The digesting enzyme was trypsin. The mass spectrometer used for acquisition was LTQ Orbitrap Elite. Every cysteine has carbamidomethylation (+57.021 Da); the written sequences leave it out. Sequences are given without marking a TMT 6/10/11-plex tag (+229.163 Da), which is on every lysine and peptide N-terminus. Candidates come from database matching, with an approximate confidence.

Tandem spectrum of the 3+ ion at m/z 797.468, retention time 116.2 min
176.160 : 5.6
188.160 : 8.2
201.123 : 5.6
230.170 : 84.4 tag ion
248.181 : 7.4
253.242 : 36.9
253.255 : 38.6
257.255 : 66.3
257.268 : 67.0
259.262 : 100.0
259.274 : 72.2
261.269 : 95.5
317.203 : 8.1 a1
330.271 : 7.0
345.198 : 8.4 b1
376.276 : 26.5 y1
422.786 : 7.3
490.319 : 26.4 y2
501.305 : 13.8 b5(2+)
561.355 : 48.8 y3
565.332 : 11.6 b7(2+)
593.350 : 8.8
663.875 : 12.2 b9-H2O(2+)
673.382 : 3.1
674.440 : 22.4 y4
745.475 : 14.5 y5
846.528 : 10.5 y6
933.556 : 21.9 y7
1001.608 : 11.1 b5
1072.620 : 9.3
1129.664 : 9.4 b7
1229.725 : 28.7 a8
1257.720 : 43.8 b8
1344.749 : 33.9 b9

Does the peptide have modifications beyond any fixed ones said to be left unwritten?
No reportable modification.

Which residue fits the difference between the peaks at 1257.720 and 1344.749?
Subtraction gives 87.029, which matches the residue mass of serine (S) (87.032).

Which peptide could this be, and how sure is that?
DKGLEAGQSLSTALANK (very strong)